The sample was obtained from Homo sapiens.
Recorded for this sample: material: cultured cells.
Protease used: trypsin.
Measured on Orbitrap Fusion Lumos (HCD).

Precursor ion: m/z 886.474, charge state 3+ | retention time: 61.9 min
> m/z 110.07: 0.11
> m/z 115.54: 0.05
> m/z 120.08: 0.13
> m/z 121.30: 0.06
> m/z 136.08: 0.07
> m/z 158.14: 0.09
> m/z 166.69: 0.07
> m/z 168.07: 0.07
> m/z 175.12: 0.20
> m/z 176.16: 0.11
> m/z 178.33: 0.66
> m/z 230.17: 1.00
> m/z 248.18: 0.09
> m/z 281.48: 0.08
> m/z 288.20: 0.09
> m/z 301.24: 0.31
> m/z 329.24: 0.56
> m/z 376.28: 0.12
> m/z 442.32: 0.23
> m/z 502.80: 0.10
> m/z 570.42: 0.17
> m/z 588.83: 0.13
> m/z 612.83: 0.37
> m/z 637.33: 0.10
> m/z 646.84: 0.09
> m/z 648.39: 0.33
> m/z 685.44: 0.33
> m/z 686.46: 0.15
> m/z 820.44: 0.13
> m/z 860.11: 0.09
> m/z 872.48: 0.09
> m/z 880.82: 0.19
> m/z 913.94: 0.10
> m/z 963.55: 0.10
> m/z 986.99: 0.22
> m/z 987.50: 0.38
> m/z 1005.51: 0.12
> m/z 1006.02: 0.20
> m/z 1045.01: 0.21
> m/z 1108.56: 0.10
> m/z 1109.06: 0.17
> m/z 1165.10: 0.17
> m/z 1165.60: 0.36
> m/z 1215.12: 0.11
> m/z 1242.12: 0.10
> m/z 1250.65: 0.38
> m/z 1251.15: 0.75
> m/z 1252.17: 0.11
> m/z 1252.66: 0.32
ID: VIK(tmt)DFMIQGGDFTRGDGTGGK(tmt), probability 0.90
Mods: a TMT 6/10/11-plex tag on K3 and a TMT 6/10/11-plex tag on K21
Chemical formula: C111[13C]8H191N29[15N]2O35S
Bond coverage: 7 of 20
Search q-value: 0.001
Protein: Peptidyl-prolyl cis-trans isomerase B (PPIB, P23284)
Protein positions: 96-116
Species: Homo sapiens
Observed mass: 2656.400 Da
Fragment assignments: 120.08 immonium F, 230.17 whole tag, 376.28 y1, 570.42 b3, 612.83 y10++, 648.39 y5, 685.44 b4, 820.44 y7, 880.82 parent-NH3+++, 963.55 b6, 986.99 y17++, 987.50 y17++ iso1, 1005.51 b16++, 1006.02 b16++ iso1